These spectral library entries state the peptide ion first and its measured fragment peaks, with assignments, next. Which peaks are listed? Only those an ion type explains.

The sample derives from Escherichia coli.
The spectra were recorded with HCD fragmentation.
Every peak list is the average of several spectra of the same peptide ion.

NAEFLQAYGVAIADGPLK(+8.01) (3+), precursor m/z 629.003
[101.071,16] <Imm-Q>|[102.055,12] <Imm-E>|[120.081,100] <Imm-F>|[127.086,12] <internal GP-28>|[129.102,27] <internal GV-28>|[136.075,87] <Imm-Y>|[137.116,22] <y1-18>|[143.118,14] <internal VA-28>
[155.081,23] <internal GP>|[155.127,18] <y1>|[157.097,9] <internal GV>|[158.092,18] <a2>|[169.060,10] <b2-17>|[171.112,16] <internal VA>|[186.087,27] <b2>|[228.134,12] <internal GVA>
[233.164,39] <internal FL-28>|[261.159,20] <internal FL>|[270.108,12] <internal DGP>|[315.129,26] <b3>|[365.263,17] <y3>|[422.284,64] <y4>|[462.197,10] <b4>|[537.310,18] <y5>
[608.348,32] <y6>|[721.432,16] <y7>|[792.469,21] <y8>
Conf.: confident

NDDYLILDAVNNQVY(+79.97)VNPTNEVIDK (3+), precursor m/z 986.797
[214.118,9] <internal VN>|[229.093,9] <internal NN>|[230.077,48] <b2>|[243.109,10] <internal NQ>|[262.139,21] <y2>|[279.097,10] <internal DY>|[345.104,62] <b3>|[357.152,20] <internal NNQ>
[375.223,19] <y3>|[392.181,12] <internal DYL>|[394.124,9] <internal DDY>|[474.292,12] <y4>|[480.172,19] <a4>|[507.209,9] <internal DDYL>|[508.167,56] <b4>|[541.262,14] <internal PTNEV>
[593.255,16] <a5>|[604.225,13] <b5-17>|[621.251,64] <b5>|[717.311,10] <b6-17>|[717.374,11] <y6>|[734.335,36] <b6>|[847.417,9] <b7>|[915.477,100] <y8>
[1012.494,8] <y9-17>|[1029.521,87] <y9>|[1128.590,43] <y10>
Conf.: confident

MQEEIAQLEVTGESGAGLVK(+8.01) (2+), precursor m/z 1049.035
[101.071,41] <Imm-Q>|[102.055,28] <Imm-E>|[104.053,91] <Imm-M>|[137.116,51] <y1-18>|[155.127,37] <y1>|[243.079,30] <b2-17>|[254.195,24] <y2>|[260.106,100] <b2>
[387.150,38] <internal QEE>|[389.148,60] <b3>|[424.300,38] <y4>|[518.190,43] <b4>|[552.358,27] <y6>|[639.390,42] <y7>|[825.454,32] <y9>|[926.502,38] <y10>
[1025.570,22] <y11>|[1154.610,23] <y12>
Conf.: confident

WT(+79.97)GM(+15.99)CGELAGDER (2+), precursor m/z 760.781
[159.092,57] <Imm-W>|[175.119,61] <y1>|[286.154,26] <y2-18>|[304.161,100] <y2>|[476.208,44] <y4>|[547.247,50] <y5>|[660.330,41] <y6>|[846.393,49] <y8>
Conf.: fairly confident
Next best: W(+15.99)T(+79.97)GMCGELAGDER - doubtful